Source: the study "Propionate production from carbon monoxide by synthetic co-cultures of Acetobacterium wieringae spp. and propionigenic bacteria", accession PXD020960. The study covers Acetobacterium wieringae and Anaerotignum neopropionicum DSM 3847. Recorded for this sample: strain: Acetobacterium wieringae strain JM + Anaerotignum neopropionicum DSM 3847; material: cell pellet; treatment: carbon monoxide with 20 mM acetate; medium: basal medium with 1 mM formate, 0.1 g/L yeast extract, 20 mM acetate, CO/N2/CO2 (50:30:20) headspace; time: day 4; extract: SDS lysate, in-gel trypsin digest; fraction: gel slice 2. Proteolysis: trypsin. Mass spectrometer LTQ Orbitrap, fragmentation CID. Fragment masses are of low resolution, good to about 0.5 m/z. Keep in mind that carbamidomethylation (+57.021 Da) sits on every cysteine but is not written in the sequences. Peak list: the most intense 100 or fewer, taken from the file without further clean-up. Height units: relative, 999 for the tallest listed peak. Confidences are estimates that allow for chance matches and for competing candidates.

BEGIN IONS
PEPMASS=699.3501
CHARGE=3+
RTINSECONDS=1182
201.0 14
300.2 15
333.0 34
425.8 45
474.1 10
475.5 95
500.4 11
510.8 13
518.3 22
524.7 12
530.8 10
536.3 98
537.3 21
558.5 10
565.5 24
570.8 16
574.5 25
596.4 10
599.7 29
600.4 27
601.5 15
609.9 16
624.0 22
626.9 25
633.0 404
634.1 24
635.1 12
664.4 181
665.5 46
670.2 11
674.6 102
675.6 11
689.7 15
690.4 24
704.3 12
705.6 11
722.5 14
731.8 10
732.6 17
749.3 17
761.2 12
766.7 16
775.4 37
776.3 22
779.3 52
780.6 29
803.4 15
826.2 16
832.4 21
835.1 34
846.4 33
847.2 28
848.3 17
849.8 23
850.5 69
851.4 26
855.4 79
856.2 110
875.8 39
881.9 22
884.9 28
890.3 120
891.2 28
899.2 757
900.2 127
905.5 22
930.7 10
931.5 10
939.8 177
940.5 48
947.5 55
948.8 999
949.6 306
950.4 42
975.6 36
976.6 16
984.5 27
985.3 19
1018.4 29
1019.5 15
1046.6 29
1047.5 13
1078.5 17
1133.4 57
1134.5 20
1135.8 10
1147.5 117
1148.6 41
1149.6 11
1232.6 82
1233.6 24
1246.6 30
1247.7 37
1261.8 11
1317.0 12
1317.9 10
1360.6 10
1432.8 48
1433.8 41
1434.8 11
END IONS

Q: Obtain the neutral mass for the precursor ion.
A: (m/z − 1.00728) × 3 = 2095.028 Da.

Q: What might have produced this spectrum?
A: SIVSCSDRLEVADKPYEK - secure

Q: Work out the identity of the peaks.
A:
  948.8 y16++
  899.2 y15++
  633.0 y16+++
  949.6 y8
  664.4 y5
  939.8 y16-H2O++
  890.3 y15-H2O++
  1147.5 b10
  674.6 y11++
  536.3 y4
  475.5 y8++
  850.5 y7
  1432.8 b13
  425.8 y7++
  950.4 y8 iso1
  1148.6 b10 iso1
  1433.8 b13 iso1
  775.4 y13++
  975.6 b17++
  846.4 y14-H2O++
  1246.6 b11
  851.4 y7 iso1
  574.5 b10++
  905.5 b8
  518.3 y4-H2O
  624.0 b11++
  832.4 y7-H2O
  537.3 y4 iso1

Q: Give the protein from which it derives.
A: Indolepyruvate oxidoreductase subunit IorA (iorA, A0ABY6HJ62, Acetobacterium wieringae), residues 167 to 184 (not unique: other genes encoding it, 1).

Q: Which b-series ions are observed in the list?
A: b8, b10, b11, b13 and b17.

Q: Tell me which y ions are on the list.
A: y4, y5, y7, y8, y11, y13, y15 and y16.